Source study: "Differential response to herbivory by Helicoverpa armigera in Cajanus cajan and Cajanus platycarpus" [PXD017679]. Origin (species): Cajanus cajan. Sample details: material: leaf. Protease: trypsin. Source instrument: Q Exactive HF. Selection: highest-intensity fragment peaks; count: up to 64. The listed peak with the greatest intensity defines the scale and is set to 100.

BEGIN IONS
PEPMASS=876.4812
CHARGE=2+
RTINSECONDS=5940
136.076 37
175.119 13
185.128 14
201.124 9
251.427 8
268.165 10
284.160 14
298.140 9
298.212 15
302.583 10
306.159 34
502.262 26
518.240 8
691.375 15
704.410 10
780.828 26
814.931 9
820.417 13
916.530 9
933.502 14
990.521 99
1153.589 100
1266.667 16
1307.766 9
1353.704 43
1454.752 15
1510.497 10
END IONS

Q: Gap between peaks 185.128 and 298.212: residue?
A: The match is leucine or isoleucine (L/I): gap 113.084, residue mass 113.084.

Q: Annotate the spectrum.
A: {"175.119": "y1 +R", "691.375": "y6", "820.417": "y7 +E", "933.502": "y8 +L", "990.521": "y9 +G", "1153.589": "y10 +Y", "1266.667": "y11 +L", "1353.704": "y12 +S", "1454.752": "y13 +T", "185.128": "b2 +LA", "298.212": "b3 +L", "201.124": "int(SL)", "136.076": "immonium Y"}

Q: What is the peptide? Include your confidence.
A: LALTSLYGLESTISQR, probability 99%

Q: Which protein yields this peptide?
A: Phosphoribosyl-AMP cyclohydrolase domain-containing protein (KK1_040643, A0A151R6X8), residues 166 to 181 (shared; other genes: 2).